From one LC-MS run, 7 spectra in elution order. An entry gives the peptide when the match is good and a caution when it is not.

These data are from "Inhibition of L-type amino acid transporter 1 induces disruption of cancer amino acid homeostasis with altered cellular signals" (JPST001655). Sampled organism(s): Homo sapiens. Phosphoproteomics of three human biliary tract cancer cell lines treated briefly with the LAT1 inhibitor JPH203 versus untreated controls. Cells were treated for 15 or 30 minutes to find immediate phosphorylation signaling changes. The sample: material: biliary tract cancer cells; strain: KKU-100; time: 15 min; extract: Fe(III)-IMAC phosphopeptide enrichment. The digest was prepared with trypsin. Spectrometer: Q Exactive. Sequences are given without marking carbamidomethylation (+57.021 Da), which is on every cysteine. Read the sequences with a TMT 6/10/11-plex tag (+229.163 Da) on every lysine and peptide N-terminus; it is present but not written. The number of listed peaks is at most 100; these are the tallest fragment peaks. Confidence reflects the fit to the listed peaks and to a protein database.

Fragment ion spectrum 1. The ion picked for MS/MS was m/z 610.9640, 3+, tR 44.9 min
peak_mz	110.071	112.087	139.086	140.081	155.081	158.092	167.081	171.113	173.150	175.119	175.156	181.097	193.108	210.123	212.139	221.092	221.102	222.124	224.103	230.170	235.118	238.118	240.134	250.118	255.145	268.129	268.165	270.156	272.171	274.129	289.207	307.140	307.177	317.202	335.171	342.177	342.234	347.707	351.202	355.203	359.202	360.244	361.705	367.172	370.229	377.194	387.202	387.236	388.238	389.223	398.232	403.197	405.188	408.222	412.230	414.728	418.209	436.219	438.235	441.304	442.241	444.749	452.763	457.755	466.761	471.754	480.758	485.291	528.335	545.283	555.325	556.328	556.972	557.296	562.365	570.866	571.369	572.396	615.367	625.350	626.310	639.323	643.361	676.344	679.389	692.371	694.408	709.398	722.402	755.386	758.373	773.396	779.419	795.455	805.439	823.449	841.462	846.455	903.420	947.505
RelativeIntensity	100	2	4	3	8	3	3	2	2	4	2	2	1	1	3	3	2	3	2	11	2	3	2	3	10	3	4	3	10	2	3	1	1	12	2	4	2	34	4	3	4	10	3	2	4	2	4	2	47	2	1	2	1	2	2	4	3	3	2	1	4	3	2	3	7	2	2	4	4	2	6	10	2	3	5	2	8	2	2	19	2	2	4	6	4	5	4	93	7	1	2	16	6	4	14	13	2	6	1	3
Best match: SAPAS(ph)PTHPGLM(ox)SPR, probability 80%; else SAPASPT(ph)HPGLM(ox)SPR, probability 15%
Assignments for the first candidate:
110.071	H immonium
112.087	R-NH3 immonium
155.081	PG internal
158.092	y1-NH3
171.113	GL internal
175.119	y1
230.170	whole tag
235.118	HP internal
240.134	APA internal
255.145	y2-NH3
268.165	PGL internal
272.171	y2
289.207	a1
317.202	b1
342.177	y3-NH3
355.203	y7-CH4SO++
359.202	y3
360.244	a2
370.229	b2-H2O
387.202	y7++
388.238	b2
442.241	y4-CH4SO
480.758	b8-H3PO4++
485.291	b3
528.335	a4
555.325	y5-CH4SO
556.328	b4
625.350	b5-H3PO4
676.344	y6
709.398	y7-CH4SO
722.402	b6-H3PO4
755.386	y7-H2O
773.396	y7
823.449	b7-H3PO4
846.455	y8-CH4SO
903.420	b7-H2O
947.505	y9-CH4SO

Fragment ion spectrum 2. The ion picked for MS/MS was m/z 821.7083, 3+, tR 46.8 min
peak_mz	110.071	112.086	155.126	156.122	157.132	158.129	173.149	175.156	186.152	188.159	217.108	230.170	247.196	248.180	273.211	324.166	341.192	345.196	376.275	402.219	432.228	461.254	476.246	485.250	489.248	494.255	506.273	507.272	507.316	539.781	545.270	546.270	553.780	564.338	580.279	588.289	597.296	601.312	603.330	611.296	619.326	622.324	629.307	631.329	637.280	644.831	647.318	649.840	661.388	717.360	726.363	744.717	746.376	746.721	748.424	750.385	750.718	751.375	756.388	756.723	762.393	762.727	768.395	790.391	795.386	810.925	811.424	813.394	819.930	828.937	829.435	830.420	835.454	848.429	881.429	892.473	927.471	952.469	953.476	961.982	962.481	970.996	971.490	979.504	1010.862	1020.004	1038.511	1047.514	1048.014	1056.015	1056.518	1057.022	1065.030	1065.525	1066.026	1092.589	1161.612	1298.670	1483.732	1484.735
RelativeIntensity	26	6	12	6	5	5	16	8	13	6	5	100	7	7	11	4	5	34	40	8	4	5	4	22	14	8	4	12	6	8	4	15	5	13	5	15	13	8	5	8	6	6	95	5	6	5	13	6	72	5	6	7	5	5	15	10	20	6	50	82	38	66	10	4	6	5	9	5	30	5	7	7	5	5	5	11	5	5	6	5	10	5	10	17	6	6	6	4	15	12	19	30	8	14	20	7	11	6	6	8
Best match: DGSGTPS(ph)RHS(ph)LSGSSPGMK, probability 60%; else DGSGT(ph)PSRHS(ph)LSGSSPGMK, probability 40%
Assignments for the first candidate:
110.071	H immonium
112.086	R-NH3 immonium
230.170	whole tag
345.196	b1
376.275	y1
402.219	b2
461.254	a3
485.250	b8-H3PO4++
489.248	b3
507.316	y2
546.270	b4
553.780	b9-H3PO4++
564.338	y3
619.326	a5
629.307	b5-H2O
637.280	b10-H3PO4++
647.318	b5
649.840	y11-H3PO4++
661.388	y4
726.363	b6-H2O
748.424	y5
813.394	b7-H3PO4
835.454	y6
892.473	y7
962.481	y8-NH3
979.504	y8
1092.589	y9
1161.612	y10-H3PO4
1298.670	y11-H3PO4

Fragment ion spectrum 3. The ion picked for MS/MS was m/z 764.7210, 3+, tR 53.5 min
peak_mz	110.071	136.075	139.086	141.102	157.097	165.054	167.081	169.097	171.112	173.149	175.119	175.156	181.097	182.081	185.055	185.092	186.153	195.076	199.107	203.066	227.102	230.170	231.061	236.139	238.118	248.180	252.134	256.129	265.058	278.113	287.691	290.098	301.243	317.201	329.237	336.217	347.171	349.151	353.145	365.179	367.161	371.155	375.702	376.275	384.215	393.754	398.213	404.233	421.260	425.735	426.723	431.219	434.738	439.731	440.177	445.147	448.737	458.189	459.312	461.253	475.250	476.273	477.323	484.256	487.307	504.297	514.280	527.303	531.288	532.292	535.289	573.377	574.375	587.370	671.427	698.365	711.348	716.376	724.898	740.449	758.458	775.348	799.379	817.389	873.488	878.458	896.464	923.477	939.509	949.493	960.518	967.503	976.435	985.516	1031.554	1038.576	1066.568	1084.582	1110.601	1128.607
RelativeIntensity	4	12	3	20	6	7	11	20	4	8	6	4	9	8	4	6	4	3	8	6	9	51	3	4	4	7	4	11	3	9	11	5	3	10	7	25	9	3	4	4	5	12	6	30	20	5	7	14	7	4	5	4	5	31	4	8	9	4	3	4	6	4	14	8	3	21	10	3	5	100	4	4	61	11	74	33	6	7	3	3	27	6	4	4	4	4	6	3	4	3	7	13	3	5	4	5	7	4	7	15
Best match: SSQPS(ph)PTAVPASDSPPTK, probability 85%; else SSQPSPT(ph)AVPASDSPPTK, probability 15%
Assignments for the first candidate:
141.102	PA-CO internal
157.097	SP-CO internal
167.081	SP-H2O internal
169.097	PA internal
171.112	AV internal
181.097	PT-H2O internal
185.055	SD-H2O internal
185.092	SP internal
199.107	PT internal
203.066	SD internal
230.170	whole tag
238.118	PAS-H2O internal
256.129	PAS internal
265.058	PS(ph) internal
287.691	y3++
290.098	SDS internal
317.201	b1
336.217	y4++
371.155	PASD internal
376.275	y1
404.233	b2
458.189	PASDS internal
459.312	y2-H2O
477.323	y2
504.297	a3
514.280	b3-H2O
532.292	b3
574.375	y3
671.427	y4
698.365	b5-H3PO4
740.449	y5-H2O
758.458	y5
873.488	y6
896.464	b7-H3PO4
960.518	y7
967.503	b8-H3PO4
976.435	b7-H2O
1031.554	y8
1066.568	b9-H3PO4
1110.601	y9-H2O
1128.607	y9

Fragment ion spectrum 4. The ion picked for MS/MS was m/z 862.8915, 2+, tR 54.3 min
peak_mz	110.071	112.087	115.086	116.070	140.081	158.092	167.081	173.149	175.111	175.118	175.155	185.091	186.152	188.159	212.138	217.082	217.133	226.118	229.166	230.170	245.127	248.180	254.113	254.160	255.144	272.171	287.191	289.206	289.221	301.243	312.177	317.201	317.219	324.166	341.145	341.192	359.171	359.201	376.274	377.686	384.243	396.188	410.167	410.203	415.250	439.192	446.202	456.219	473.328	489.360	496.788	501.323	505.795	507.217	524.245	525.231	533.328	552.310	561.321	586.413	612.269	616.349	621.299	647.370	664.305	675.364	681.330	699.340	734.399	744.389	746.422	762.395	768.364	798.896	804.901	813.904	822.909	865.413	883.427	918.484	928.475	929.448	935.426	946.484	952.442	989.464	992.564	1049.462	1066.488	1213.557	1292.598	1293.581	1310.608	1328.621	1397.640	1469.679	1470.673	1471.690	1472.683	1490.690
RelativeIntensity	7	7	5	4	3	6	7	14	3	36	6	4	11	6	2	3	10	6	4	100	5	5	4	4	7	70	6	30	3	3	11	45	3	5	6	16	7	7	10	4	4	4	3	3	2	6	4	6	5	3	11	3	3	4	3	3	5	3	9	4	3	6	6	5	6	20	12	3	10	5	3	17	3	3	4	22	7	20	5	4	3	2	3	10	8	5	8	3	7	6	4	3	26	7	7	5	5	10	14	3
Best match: SPFNSPSPQDS(ph)PR, probability 90%
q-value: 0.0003
Assignments:
112.087	R-NH3 immonium
158.092	y1-NH3
167.081	SP-H2O internal
175.118	y1
185.091	SP internal
217.133	PF-CO internal
226.118	PQ internal
230.170	whole tag
245.127	PF internal
254.160	y2-H2O
255.144	y2-NH3
272.171	y2
289.206	a1
317.201	b1
341.145	PQD internal
341.192	y3-H3PO4
359.171	PFN internal
410.203	PSPQ internal
446.202	PFNS internal
456.219	y4-H3PO4
525.231	PSPQD internal
533.328	a3
561.321	b3
647.370	a4
675.364	b4
681.330	y6-H3PO4
734.399	a5
744.389	b5-H2O
762.395	b5
768.364	y7-H3PO4
813.904	precursor-H3PO4++
865.413	y8-H3PO4
918.484	a7
928.475	b7-H2O
929.448	b7-NH3
946.484	b7
952.442	y9-H3PO4
1066.488	y10-H3PO4
1213.557	y11-H3PO4
1310.608	y12-H3PO4

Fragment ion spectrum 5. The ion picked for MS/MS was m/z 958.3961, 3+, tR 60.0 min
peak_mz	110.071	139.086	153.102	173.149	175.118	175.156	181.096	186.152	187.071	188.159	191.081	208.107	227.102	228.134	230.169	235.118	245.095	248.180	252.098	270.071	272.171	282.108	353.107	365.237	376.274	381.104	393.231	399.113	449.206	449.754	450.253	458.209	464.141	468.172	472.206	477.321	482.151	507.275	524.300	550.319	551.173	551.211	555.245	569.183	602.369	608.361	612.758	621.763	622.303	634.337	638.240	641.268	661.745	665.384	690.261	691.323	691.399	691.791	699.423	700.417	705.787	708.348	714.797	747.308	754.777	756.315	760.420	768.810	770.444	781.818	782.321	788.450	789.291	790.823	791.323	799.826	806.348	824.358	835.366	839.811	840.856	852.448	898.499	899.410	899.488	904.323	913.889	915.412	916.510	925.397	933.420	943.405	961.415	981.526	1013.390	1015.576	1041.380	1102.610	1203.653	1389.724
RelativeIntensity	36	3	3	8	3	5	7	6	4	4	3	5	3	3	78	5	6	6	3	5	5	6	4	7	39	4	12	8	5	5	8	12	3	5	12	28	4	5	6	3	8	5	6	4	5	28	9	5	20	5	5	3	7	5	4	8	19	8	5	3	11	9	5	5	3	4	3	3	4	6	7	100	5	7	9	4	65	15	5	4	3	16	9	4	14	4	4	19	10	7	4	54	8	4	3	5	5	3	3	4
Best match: YGGDS(ph)DHPS(ph)DGETSVQPM(ox)MTK, probability 70%; else YGGDS(ph)DHPSDGETS(ph)VQPM(ox)MTK, probability 20%; else YGGDS(ph)DHPSDGET(ph)SVQPM(ox)MTK, probability 10%
Assignments for the first candidate:
110.071	H immonium
230.169	whole tag
365.237	a1
376.274	y1
393.231	b1
450.253	b2
472.206	b7-H3PO4++
477.321	y2
507.275	b3
608.361	y3
622.303	b4
634.337	y9++
661.745	b10-H3PO4++
690.261	b11-H3PO4++
691.323	b5-H3PO4
691.399	y4-CH4SO
754.777	b12-H3PO4++
788.450	y5-CH4SO
789.291	b5
806.348	b6-H3PO4
852.448	y5
904.323	b6
916.510	y6-CH4SO
943.405	b7-H3PO4
1013.390	a7
1015.576	y7-CH4SO
1041.380	b7
1102.610	y8-CH4SO
1203.653	y9-CH4SO
1389.724	y11-CH4SO

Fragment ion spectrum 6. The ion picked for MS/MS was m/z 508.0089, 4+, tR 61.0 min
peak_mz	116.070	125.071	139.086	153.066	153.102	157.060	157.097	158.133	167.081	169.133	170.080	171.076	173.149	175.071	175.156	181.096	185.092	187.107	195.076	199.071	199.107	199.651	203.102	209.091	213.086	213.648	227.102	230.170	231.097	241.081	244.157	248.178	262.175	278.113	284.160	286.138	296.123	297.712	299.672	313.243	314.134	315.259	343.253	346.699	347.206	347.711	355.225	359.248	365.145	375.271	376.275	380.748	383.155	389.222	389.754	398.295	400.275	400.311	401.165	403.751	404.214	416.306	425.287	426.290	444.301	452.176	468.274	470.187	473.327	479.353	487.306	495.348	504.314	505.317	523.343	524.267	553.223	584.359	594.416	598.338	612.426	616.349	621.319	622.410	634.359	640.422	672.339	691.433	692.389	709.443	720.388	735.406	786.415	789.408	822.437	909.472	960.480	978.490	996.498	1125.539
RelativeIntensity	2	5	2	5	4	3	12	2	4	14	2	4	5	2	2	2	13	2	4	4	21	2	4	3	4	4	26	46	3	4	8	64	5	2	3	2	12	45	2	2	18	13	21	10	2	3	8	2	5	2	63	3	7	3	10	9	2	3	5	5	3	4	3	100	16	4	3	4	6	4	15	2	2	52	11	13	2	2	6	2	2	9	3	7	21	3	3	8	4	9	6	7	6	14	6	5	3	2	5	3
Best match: LT(ph)PVSPESSSTEEK, probability 99%
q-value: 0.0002
Assignments:
157.060	SS-H2O internal
157.097	SP-CO internal
167.081	SP-H2O internal
175.071	SS internal
185.092	SP internal
187.107	VS internal
199.107	PE-CO internal
203.102	TE-CO internal
209.091	PE-H2O internal
213.086	TE-H2O internal
227.102	PE internal
230.170	whole tag
231.097	TE internal
244.157	y2-H2O++
284.160	PVS internal
296.123	SPE-H2O internal
314.134	SPE internal
315.259	a1
343.253	b1
359.248	y1-NH3
376.275	y1
401.165	SPES internal
426.290	b2-H3PO4
487.306	y2-H2O
505.317	y2
523.343	b3-H3PO4
524.267	b2
616.349	y3-H2O
621.319	b3
622.410	b4-H3PO4
634.359	y3
692.389	a4
709.443	b5-H3PO4
720.388	b4
735.406	y4
789.408	b5-H2O
822.437	y5
909.472	y6
978.490	y7-H2O
996.498	y7
1125.539	y8

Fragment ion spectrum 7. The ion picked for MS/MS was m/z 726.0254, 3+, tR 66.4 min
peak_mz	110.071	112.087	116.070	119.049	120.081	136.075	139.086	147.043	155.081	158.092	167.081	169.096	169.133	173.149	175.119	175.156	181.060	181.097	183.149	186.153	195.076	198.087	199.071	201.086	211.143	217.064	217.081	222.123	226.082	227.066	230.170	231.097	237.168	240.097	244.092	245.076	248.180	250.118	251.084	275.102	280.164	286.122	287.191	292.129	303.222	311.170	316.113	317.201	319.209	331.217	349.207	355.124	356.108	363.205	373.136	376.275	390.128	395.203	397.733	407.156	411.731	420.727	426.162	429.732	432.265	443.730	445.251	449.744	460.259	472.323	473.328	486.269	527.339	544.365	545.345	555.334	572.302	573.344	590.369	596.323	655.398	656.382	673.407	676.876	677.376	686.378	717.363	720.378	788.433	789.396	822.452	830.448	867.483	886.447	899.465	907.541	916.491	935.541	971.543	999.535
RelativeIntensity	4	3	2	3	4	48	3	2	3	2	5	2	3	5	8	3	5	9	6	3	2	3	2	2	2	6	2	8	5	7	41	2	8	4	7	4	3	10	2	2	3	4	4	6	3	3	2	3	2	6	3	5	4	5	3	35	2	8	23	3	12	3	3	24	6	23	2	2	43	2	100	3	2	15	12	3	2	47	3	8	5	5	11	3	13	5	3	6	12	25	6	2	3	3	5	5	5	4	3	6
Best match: TEIM(ox)S(ph)PLYQDEAPK, probability 99%
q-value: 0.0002
Assignments:
136.075	Y immonium
169.096	AP internal
183.149	PL-CO internal
201.086	EA internal
211.143	PL internal
217.081	DE-CO internal
227.066	DE-H2O internal
230.170	whole tag
237.168	y2++
244.092	QD internal
245.076	DE internal
292.129	YQ internal
303.222	a1
316.113	DEA internal
331.217	b1
355.124	QDE-H2O internal
373.136	QDE internal
376.275	y1
407.156	YQD internal
432.265	a2
449.744	y6-H2O++
460.259	b2
473.328	y2
527.339	y3-NH3
544.365	y3
545.345	a3
555.334	b3-H2O
573.344	b3
655.398	y4-H2O
656.382	y4-NH3
673.407	y4
720.378	b4
788.433	y5
789.396	b5-H3PO4
886.447	b6-H3PO4
899.465	y6-NH3
916.491	y6
999.535	b7-H3PO4